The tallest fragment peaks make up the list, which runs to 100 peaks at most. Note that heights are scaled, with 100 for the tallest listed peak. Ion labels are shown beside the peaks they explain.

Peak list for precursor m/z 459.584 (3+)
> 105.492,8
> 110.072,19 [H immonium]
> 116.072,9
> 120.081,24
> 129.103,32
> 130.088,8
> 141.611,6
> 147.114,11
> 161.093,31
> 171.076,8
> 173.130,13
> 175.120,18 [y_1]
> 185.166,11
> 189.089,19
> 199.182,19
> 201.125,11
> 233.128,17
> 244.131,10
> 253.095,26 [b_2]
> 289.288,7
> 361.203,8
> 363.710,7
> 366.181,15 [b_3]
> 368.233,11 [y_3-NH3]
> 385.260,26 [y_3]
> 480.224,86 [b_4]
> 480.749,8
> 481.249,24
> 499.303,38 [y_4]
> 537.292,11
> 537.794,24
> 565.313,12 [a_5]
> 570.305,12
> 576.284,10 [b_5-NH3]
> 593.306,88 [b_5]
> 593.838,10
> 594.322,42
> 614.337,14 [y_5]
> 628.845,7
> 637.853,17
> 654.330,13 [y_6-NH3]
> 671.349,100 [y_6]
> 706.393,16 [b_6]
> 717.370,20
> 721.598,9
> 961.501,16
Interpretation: DHINLLGDNPLR 0.99
PTMs: none
Elemental formula: C59H97N19O19
Monoisotopic mass: 1375.7208 Da
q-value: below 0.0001
Protein's organism: Acididesulfobacillus acetoxydans
Neutral mass: 1375.730 Da
Residues whose order the peaks leave open: D1-H2, P10-L11

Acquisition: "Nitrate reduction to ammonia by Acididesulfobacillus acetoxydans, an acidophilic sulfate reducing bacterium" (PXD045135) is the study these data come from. Species sampled: Acididesulfobacillus acetoxydans. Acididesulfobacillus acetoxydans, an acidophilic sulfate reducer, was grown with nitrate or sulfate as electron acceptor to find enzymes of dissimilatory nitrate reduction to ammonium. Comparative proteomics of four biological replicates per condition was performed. Recorded for this sample: strain: DSM 29876; material: cells; medium: anoxic basal medium with glycerol and yeast extract; time: mid-exponential phase; treatment: nitrate as electron acceptor (20 mM nitrate). The protein sample was treated with trypsin for digestion. Instrument: Orbitrap Exploris 480 (fragmentation by HCD).